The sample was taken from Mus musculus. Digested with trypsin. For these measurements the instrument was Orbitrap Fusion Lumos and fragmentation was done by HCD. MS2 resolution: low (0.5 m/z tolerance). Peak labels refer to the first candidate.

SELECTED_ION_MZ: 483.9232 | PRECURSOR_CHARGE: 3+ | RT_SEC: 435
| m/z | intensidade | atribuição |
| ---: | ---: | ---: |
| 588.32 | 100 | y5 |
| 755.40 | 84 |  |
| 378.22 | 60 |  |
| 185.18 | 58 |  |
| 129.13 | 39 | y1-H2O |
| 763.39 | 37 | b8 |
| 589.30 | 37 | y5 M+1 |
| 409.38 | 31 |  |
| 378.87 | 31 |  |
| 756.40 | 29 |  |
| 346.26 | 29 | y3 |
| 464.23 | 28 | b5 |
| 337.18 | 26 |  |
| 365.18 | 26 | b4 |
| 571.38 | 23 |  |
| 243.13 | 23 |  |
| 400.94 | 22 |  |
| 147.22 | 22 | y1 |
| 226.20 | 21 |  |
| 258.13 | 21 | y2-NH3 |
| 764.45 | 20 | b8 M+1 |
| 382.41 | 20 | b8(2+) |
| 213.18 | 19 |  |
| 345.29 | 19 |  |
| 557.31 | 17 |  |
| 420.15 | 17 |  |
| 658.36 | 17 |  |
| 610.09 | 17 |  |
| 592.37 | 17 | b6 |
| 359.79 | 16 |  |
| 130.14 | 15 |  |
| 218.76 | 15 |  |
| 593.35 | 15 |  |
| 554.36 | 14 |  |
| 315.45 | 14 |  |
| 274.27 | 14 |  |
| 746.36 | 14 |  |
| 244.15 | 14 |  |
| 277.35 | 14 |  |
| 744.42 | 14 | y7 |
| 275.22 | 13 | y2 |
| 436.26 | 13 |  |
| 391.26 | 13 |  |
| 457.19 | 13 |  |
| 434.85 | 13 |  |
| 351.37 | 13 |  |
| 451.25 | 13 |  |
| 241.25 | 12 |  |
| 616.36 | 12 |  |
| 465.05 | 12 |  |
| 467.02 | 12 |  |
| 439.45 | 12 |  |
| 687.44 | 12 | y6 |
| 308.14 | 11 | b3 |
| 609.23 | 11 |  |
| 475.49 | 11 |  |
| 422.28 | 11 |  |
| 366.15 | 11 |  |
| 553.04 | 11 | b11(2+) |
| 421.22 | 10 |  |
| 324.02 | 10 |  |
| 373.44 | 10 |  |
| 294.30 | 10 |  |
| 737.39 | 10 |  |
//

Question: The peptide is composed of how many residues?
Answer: Residue count: 14.

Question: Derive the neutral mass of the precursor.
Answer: Applying (m/z − 1.00728) × 3 yields 1448.748 Da.

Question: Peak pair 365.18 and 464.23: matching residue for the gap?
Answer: The distance between the peaks is 99.05, which fits the residue mass of valine (V), 99.07.

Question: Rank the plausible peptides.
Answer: VAHGVQNGVNQAQK
How sure: high, 99%
Not ruled out: n/a

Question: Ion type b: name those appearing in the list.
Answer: b3, b4, b5, b6, b8 and b11.

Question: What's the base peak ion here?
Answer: The identity of the m/z 588.32 peak is y5: the last 5 residues (NQAQK), charge 1+.